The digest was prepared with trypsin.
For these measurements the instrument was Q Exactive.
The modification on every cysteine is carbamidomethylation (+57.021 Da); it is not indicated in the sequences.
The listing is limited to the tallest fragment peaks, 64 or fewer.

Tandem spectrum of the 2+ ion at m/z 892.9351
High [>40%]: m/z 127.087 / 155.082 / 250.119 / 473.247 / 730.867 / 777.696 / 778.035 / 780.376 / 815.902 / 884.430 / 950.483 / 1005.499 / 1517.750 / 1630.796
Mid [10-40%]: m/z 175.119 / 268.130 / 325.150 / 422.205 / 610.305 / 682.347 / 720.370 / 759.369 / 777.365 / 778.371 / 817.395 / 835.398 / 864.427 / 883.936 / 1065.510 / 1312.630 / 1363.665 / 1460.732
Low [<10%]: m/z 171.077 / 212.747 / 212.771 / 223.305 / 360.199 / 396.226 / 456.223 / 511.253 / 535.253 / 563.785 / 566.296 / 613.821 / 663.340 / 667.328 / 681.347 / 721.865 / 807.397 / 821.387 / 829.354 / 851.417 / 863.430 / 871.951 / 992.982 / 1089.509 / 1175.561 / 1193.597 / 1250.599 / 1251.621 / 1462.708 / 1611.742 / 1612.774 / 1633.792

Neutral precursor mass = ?
The value is 1783.856 Da, the product of (m/z − 1.00728) and 2.

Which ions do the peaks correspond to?
175.119 = y1 +R, 360.199 = y3 +GQ, 473.247 = y4 +P(ox), 610.305 = y5 +H, 667.328 = y6 +G, 780.376 = y7 +P(ox), 950.483 = y9 +GL, 1065.510 = y10 +D, 1193.597 = y11 +K, 1363.665 = y13 +P(ox)G, 682.347 = y13^2+, 1460.732 = y14 +P, 730.867 = y14^2+, 1517.750 = y15 +G, 759.369 = y15^2+, 1630.796 = y16 +P(ox), 815.902 = y16^2+, 864.427 = y17^2+ +P, 155.082 = b2 +GP, 268.130 = b3 +P(ox), 325.150 = b4 +G, 422.205 = b5 +P, 535.253 = b6 +P(ox), 720.370 = b8 +GK, 835.398 = b9 +D, 1005.499 = b11 +GL, 1175.561 = b13 +P(ox)G, 1312.630 = b14 +H, 456.223 = y4-NH3, 721.865 = y14-H2O^2+, 1612.774 = y16-H2O, 807.397 = y16-NH3^2+, 250.119 = b3-H2O, 127.087 = a2, 883.936 = prec-H2O^2+, 884.430 = prec-NH3^2+, 171.077 = int. P(ox)G, 396.226 = int. PP(ox)GK, 511.253 = int. PP(ox)GKD, 566.296 = int. P(ox)GPP(ox)GK

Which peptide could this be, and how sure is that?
{"GPP(ox)GPP(ox)GKDGLP(ox)GHP(ox)GQR": "90%"}

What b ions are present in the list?
b2, b3, b4, b5, b6, b8, b9, b11, b13 and b14.